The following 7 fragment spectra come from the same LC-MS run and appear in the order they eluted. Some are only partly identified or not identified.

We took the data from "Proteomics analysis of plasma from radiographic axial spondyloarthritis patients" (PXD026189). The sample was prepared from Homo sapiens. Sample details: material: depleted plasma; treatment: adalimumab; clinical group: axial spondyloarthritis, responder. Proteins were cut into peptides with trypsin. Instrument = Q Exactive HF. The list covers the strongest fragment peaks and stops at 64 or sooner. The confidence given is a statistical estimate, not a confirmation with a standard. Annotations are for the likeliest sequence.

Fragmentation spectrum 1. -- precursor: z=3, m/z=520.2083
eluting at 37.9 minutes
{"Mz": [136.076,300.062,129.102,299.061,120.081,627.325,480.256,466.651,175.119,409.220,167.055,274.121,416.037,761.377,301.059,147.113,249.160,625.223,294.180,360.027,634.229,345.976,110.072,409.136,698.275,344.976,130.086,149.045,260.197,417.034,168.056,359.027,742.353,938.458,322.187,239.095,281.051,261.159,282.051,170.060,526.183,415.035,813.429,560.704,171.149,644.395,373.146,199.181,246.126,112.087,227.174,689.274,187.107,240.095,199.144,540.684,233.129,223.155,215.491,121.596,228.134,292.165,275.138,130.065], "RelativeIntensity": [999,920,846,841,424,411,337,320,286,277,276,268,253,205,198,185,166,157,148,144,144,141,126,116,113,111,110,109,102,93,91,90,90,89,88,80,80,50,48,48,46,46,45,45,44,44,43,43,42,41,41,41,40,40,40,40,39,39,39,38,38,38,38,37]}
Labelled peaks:
112.087	R-NH3 immonium
120.081	F immonium
136.076	Y immonium
175.119	y1
275.138	b2-NH3
292.165	b2
322.187	y2
409.136	b6(2+)
409.220	y3
466.651	b7(2+)
480.256	y4
560.704	y9-H2O(2+)
625.223	y10-H2O(2+)
627.325	y5
634.229	y10(2+)
689.274	y11-H2O(2+)
698.275	y11(2+)
742.353	y6
Peptide call: YKEENDDFASFR and a calcium ion in place of two protons (+37.947 Da), position not fixed by the fragments (prob. 90%)
Protein's organism: Homo sapiens
Precursor neutral mass: 1557.603 Da

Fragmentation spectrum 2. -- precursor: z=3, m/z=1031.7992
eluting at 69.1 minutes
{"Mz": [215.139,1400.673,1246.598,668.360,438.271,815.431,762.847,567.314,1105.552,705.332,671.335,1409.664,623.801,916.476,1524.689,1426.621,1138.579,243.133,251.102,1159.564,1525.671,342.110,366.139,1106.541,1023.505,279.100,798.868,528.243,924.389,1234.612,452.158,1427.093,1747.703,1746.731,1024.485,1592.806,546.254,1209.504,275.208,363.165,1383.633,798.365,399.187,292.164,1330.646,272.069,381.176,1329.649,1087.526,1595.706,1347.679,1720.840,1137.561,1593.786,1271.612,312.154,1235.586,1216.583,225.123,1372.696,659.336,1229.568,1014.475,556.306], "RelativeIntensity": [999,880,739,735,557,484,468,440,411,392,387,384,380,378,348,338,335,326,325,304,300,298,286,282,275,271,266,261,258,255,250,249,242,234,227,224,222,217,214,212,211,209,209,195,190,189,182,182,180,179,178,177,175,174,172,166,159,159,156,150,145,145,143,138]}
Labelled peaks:
215.139	a2
225.123	b2-H2O
243.133	b2
251.102	int. YS
275.208	y2
279.100	int. DY
292.164	int. YK
312.154	b3-H2O
363.165	int. NTF
399.187	b4-H2O
438.271	y3
546.254	b5-H2O
567.314	y4
623.801	y10(2+)
659.336	b6-H2O
668.360	y5
705.332	y11(2+)
762.847	y12(2+)
798.365	y13(2+)
798.868	y13(2+) 13C
815.431	y6
916.476	y7
1105.552	b10
1159.564	y9
1216.583	b11-H2O
1229.568	y10-NH3
1246.598	y10
1330.646	b12-NH3
1347.679	b12
1409.664	y11
1524.689	y12
1746.731	y14
Peptide call: ELSSFIDKGQELC(triox)ADYSENTFTEYKK (prob. 90%)
Modifications: trioxidation on C13
Chemical formula: C134H201N31O51S
Monoisotopic mass: 3092.3808 Da
Protein's organism: Homo sapiens
Precursor neutral mass: 3092.376 Da

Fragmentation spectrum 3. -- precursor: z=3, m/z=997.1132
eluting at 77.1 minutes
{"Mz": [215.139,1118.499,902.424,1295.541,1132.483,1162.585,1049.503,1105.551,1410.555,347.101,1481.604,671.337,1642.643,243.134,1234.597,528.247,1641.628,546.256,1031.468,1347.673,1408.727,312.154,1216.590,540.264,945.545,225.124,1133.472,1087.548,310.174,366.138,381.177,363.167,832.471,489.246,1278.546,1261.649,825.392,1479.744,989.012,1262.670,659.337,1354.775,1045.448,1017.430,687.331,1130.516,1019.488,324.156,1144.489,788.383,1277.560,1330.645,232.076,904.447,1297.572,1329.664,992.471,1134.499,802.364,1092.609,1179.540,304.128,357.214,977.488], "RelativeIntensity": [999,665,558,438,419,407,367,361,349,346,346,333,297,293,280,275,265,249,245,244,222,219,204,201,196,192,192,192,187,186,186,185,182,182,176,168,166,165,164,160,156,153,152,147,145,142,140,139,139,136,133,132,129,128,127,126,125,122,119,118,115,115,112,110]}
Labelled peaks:
215.139	a2
225.124	b2-H2O
243.134	b2
310.174	y2
312.154	b3-H2O
347.101	int. C(cam)AD
363.167	int. NTF
540.264	y4
546.256	b5-H2O
659.337	b6-H2O
687.331	y5
788.383	y6
902.424	y7
1031.468	y8
1118.499	y9
1278.546	y21-NH3(2+)
Peptide call: ELSSFIQ(deam)KGQ(deam)ELC(cam)ADYSENTFTEYK (prob. 40%); ELSSFIQKGQ(deam)ELC(cam)ADYSENTFTEYK via the M+1 peak (prob. 20%); ELSSFIQ(deam)KGQELC(cam)ADYSENTFTEYK via the M+1 peak (prob. 20%)
Precursor neutral mass: 2988.318 Da

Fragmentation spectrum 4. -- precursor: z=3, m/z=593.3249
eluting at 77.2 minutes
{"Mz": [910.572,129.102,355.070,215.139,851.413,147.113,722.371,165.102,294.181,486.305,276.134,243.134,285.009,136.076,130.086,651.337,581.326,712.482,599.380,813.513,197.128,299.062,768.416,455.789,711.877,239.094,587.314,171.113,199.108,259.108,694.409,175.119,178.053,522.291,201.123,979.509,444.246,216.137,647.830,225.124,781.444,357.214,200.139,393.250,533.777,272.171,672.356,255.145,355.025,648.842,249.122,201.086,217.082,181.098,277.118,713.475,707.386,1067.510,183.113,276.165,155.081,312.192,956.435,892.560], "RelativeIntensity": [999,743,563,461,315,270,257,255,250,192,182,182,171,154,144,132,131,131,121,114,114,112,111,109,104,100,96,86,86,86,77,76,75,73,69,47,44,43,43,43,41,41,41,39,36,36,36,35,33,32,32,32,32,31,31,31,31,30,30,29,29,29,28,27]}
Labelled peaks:
129.102	y1-H2O
130.086	y1-NH3
147.113	y1
197.128	y3(2+)
215.139	a2
225.124	b2-H2O
243.134	b2
294.181	y2
357.214	int. LKD
393.250	y3
444.246	int. KDLS
522.291	y4
533.777	y9(2+)
581.326	b5-H2O
587.314	parent-H2O(3+)
647.830	y11(2+)
651.337	y5
694.409	b6-H2O
711.877	y12(2+)
722.371	y6
768.416	y13(2+)
781.444	b7-H2O
851.413	y7
979.509	y8
Peptide call: ELLKDLSKEAQ(deam)EVFK (prob. 99%)
Modifications: deamidation on Q11
Chemical formula: C80H132N18O27
Monoisotopic mass: 1776.9509 Da
Protein's organism: Homo sapiens
Precursor neutral mass: 1776.953 Da

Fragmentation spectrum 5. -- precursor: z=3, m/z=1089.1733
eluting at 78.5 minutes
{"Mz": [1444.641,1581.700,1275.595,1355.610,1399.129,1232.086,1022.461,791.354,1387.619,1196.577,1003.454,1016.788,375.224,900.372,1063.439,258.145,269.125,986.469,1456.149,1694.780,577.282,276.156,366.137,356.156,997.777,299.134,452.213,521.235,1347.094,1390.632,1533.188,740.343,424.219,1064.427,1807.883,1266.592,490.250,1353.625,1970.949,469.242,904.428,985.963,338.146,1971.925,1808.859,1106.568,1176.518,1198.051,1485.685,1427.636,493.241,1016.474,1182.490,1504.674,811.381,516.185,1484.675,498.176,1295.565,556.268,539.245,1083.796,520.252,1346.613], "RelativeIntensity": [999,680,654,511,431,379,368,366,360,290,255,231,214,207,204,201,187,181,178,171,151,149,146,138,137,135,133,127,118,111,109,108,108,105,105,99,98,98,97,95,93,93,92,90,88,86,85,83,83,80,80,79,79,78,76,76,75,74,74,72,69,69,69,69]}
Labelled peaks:
258.145	b3
269.125	int. GPN
276.156	y2
299.134	int. PNS
356.156	int. GPNS
375.224	y3
452.213	b5-NH3
469.242	b5
490.250	y4
539.245	b6-NH3
556.268	b6
577.282	y5
740.343	y6
791.354	y13(2+)
900.372	y7
904.428	y15(2+)
985.963	y16(2+)
986.469	y16(2+) 13C
1003.454	y27(3+)
1022.461	y28(3+)
1063.439	y8
1176.518	y9
1182.490	b13
1196.577	y21(2+)
1232.086	y22(2+)
1266.592	y23-H2O(2+)
1275.595	y23(2+)
1295.565	b14
1346.613	y24-H2O(2+)
1347.094	y24-NH3(2+)
1355.610	y24(2+)
1387.619	y11
1390.632	y25-NH3(2+)
1399.129	y25(2+)
1427.636	y12-NH3
1444.641	y12
1456.149	y26(2+)
1504.674	y27(2+)
1533.188	y28(2+)
1581.700	y13
1694.780	y14
1807.883	y15
1970.949	y16
Peptide call: SLGPNSC(cam)SAN(-nh3)GPGLYLIHGPNLYC(cam)YSDVEK (prob. 70%)
Precursor neutral mass: 3264.498 Da

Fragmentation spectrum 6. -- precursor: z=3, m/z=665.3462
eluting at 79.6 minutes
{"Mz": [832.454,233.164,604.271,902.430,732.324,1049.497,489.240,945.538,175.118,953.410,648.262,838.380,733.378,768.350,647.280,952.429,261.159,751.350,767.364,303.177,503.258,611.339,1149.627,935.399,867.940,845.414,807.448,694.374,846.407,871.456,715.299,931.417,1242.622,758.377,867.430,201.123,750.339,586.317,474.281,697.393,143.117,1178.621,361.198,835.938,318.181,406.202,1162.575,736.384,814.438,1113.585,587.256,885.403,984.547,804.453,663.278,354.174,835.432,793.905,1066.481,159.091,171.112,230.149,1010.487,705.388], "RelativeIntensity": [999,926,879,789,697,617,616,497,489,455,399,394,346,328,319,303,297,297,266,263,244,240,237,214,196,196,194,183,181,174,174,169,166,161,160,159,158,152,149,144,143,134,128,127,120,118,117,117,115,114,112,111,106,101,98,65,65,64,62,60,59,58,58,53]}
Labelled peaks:
143.117	int. GI-CO
171.112	int. GI
175.118	y1
233.164	int. IF-CO
261.159	int. IF
303.177	y2
318.181	int. AFV
489.240	y4
586.317	b6
604.271	y5
715.299	y6-NH3
732.324	y6
804.453	a8
814.438	b8-H2O
832.454	b8
845.414	y7
885.403	y8-NH3
902.430	y8
945.538	b9
1049.497	y9
1149.627	b11
1162.575	y10
Peptide call: KVEGTAFVIFGIQDGEQR (prob. 90%)
Modifications: none
Chemical formula: C89H140N24O28
Monoisotopic mass: 1993.0269 Da
Precursor neutral mass: 1993.017 Da

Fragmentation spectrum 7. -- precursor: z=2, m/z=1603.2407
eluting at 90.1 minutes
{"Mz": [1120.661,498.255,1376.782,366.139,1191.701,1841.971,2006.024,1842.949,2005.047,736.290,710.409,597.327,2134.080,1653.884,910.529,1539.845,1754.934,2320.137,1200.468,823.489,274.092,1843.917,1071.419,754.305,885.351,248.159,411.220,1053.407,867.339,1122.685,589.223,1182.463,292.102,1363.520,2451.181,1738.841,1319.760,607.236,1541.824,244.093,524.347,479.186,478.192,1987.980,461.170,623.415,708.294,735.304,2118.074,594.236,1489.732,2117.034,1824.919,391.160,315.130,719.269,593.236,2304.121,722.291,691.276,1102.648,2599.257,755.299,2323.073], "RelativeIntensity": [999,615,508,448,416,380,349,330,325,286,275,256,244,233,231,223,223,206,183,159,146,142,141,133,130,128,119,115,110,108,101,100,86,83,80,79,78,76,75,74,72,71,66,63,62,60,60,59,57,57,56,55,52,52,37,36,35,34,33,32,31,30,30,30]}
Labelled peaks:
244.093	int. N(deam)Q
248.159	y2
315.130	int. AN(deam)Q
391.160	int. N(deam)QF
411.220	y3
461.170	b4-H2O
478.192	int. YAN(deam)Q
479.186	b4
498.255	y4
524.347	int. PLSLL
589.223	b5-H2O
594.236	int. FMWE
597.327	y5
607.236	b5
623.415	int. PLSLLV
710.409	y6
736.290	b6-H2O
754.305	b6
823.489	y7
867.339	b7-H2O
885.351	b7
910.529	y8
1053.407	b8-H2O
1071.419	b8
1102.648	y10-H2O
1120.661	y10
1182.463	b9-H2O
1191.701	y11
1200.468	b9
1319.760	y12
1363.520	b10
1376.782	y13
1539.845	y14
1653.884	y15
1754.934	y16
1824.919	y17-NH3
1841.971	y17
1987.980	y18-NH3
2005.047	y18
2117.034	y19-NH3
2134.080	y19
2320.137	y20
2451.181	y21
Peptide call: EYAN(deam)QFMWEYSTNYGQAPLSLLVSYTK via the M+1 peak (prob. 75%); EYANQ(deam)FMWEYSTNYGQAPLSLLVSYTK via the M+1 peak (prob. 10%)
Protein's organism: Homo sapiens
Precursor neutral mass: 3204.467 Da (M+1 peak)